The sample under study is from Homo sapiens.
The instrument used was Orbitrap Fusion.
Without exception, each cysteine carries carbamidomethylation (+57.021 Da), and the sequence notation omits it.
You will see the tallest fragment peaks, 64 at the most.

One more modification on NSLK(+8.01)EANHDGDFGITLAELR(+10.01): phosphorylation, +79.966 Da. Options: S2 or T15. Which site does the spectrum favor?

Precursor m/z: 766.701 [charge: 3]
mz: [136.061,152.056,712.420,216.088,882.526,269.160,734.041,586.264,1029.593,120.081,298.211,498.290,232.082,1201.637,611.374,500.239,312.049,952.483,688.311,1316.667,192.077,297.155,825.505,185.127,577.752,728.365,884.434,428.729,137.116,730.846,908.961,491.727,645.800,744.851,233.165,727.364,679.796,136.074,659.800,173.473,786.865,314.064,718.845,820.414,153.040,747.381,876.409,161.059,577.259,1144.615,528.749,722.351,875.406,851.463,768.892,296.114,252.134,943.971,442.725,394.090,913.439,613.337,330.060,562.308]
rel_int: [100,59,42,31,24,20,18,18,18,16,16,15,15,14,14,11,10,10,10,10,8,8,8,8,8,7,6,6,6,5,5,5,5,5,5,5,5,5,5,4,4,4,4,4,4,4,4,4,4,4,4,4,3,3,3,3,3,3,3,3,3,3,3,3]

S2 accounts for y6 at 712.420, y8 at 882.526 and y9 at 1029.593, which T15 cannot do. S2 is the modified position, so the peptide reads NS(+79.97)LK(+8.01)EANHDGDFGITLAELR(+10.01).

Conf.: 0.99
Ions assigned:
y1: 185.127
y2: 298.211
y4: 498.290
y5: 611.374
y6: 712.420
y7: 825.505
y8: 882.526
y9: 1029.593
y10: 1144.615
y11: 1201.637
y12: 1316.667
y13^2: 727.364
y16^2: 884.434
y17^2: 952.483
y17-NH3^2: 943.971
b3-H3PO4: 297.155
b5-H3PO4: 562.308
b7-H3PO4: 747.381
b8-H3PO4^2: 442.725
b9-H3PO4^2: 500.239
b10-H3PO4^2: 528.749
b11-H3PO4^2: 586.264
b12-H3PO4^2: 659.800
b13-H3PO4^2: 688.311
b14-H3PO4^2: 744.851
parent-H3PO4^3: 734.041
imm(F): 120.081